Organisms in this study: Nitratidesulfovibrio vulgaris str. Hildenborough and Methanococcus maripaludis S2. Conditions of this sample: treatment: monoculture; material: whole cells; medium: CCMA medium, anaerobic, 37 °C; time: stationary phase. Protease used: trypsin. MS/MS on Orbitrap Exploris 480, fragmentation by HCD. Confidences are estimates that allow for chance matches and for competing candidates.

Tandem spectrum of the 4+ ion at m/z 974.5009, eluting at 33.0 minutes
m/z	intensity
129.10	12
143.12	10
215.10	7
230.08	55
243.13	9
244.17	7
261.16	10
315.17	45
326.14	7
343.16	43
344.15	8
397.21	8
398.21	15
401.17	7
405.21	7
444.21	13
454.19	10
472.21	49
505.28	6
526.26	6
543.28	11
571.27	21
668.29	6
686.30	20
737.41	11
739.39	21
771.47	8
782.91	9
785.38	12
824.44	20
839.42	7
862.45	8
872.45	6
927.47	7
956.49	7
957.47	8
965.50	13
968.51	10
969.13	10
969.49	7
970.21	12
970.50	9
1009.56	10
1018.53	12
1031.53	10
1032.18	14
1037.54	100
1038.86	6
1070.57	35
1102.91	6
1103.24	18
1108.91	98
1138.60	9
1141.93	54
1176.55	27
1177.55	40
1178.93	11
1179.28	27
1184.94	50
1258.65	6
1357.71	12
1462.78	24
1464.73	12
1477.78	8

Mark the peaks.
y2 261.16
y3 398.21
y6 737.41
y7 824.44
y9 1009.56
y9^2+ 505.28
y10 1138.60
y13 1477.78
y13^2+ 739.39
y14^2+ 782.91
y17^2+ 927.47
y22^2+ 1258.65
y22^3+ 839.42
y23^3+ 872.45
y24^2+ 1357.71
y26^2+ 1462.78
y27^3+ 1018.53
y28^3+ 1037.54
y29^3+ 1070.57
y30^3+ 1108.91
y31^3+ 1141.93
y32^3+ 1184.94
b3 230.08
b4 343.16
b5 472.21
b6 571.27
b7 686.30
y1-H2O 129.10
b5-H2O 454.19
b7-H2O 668.29
a4 315.17
a5 444.21
a6 543.28
VD internal 215.10
IE internal 243.13
GEPI internal 397.21
DVGE internal 401.17

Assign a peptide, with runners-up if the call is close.
1. DGGIEVDVGEPIVVYRETIMGTSPEIEGKSPNKHNK	0.99

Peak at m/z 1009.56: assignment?
The peak at m/z 1009.56 is y9: the last 9 residues (GKSPNKHNK), charge 1+.

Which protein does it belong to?
Elongation factor 2 (fusA, Q6LXI2, Methanococcus maripaludis), residues 455 to 490.

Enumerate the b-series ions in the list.
b3, b4, b5, b6 and b7.